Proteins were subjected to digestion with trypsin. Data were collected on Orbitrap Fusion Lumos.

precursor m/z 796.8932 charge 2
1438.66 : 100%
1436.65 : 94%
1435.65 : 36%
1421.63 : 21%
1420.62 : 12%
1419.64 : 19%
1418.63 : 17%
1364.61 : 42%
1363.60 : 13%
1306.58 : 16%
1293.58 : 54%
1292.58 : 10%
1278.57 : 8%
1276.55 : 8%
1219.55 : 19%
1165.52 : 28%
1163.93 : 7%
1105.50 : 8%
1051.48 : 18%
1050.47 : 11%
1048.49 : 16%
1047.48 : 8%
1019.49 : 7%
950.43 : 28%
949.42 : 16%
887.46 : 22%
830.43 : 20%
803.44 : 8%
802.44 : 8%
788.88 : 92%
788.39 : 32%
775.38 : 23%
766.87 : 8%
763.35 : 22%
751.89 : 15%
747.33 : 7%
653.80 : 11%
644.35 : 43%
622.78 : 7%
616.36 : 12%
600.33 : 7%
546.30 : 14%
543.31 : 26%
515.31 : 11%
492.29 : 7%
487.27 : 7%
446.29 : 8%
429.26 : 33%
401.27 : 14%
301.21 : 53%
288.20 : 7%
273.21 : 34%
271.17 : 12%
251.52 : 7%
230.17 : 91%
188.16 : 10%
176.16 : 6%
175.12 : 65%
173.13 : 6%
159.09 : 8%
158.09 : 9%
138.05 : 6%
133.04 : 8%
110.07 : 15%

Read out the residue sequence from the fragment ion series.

The neutral mass calculated from the precursor m/z 796.8932 and charge 2+ is 1591.772 Da.

y fragments, read from the C-terminus, starting with one water and one proton (19.018):
y1 175.12: +156.10 = R
y2 288.20: +113.08 = L/I
y ion 546.30: +258.10 = a mass that would fit E + E
y ion 763.35: +217.05 = maybe C(+57.02) + G; order not shown
y ion 949.42: +186.07 = W
y ion 1050.47: +101.05 = T
y ion 1292.58: +242.11 = maybe E + L/I, or N + Q; order not shown
Taking the last y ion from MH+ leaves 300.20 = A with the terminal +229.16

From a start of one proton (1.007), the b ions read from the N-terminal end:
b1 301.21: +300.20 = A with the terminal +229.16
b2 429.26: +128.05 = Q
b3 543.31: +114.05 = N
b4 644.35: +101.04 = T
b5 830.43: +186.08 = W
b6 887.46: +57.03 = G
b7 1047.48: +160.02 = C(+57.02)

Reading, N- to C-terminus: (+229.16)-AQNTWGC(+57.02)[gap 258.10]LR (unresolved stretches are given as masses). Mass does not tell L from I, so L stands for either.

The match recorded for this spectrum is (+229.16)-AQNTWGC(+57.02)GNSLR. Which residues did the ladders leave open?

258.10 Da is GNS, whose residues add up to 258.096.
The peptide's calculated mass is 1591.773 Da.

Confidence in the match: 99%
Explained peaks:
- imm(C(cam)), 133.04
- y1-17, 158.09
- imm(W), 159.09
- y1, 175.12
- whole tag, 230.17
- y2-17, 271.17
- a1, 273.21
- y2, 288.20
- b1, 301.21
- a2, 401.27
- b2, 429.26
- a3, 515.31
- b3, 543.31
- y5, 546.30
- a4, 616.36
- b4, 644.35
- y7, 763.35
- a5, 802.44
- b5, 830.43
- b6, 887.46
- y8, 949.42
- a7, 1019.49
- b7, 1047.48
- y9, 1050.47
- y11, 1292.58